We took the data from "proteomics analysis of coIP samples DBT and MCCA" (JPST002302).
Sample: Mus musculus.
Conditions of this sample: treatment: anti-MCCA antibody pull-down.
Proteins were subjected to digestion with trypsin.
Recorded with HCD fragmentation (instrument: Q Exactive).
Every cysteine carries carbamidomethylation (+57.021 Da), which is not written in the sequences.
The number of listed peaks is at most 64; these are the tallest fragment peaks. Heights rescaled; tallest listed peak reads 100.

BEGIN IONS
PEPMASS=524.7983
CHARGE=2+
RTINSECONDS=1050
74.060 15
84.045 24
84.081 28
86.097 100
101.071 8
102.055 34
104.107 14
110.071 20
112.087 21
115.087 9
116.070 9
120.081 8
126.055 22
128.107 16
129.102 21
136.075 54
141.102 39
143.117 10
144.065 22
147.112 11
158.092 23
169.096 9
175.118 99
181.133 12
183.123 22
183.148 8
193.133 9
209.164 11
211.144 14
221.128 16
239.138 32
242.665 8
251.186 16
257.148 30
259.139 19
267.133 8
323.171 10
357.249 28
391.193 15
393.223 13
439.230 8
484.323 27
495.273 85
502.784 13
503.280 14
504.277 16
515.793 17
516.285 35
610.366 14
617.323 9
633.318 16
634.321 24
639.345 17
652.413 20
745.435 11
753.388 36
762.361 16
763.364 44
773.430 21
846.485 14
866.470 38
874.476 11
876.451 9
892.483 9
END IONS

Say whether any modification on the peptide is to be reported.
No, none to report.

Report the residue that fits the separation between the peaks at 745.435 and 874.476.
Observed 129.041, residue mass 129.043, matched to glutamate (E).

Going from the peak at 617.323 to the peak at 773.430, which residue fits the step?
The peaks are 156.107 apart, matching arginine (R) with residue mass 156.101.

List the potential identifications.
{"KFREAIER": 0.98}

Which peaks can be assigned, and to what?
{"175.118": "y1", "617.323": "y5", "773.430": "y6", "745.435": "b6", "874.476": "b7", "158.092": "y1-NH3", "846.485": "a7", "515.793": "precursor-H2O++", "516.285": "precursor-NH3++", "84.045": "immonium E-H2O", "84.081": "immonium K-NH3", "86.097": "immonium L/I", "102.055": "immonium E", "112.087": "immonium R-NH3", "120.081": "immonium F"}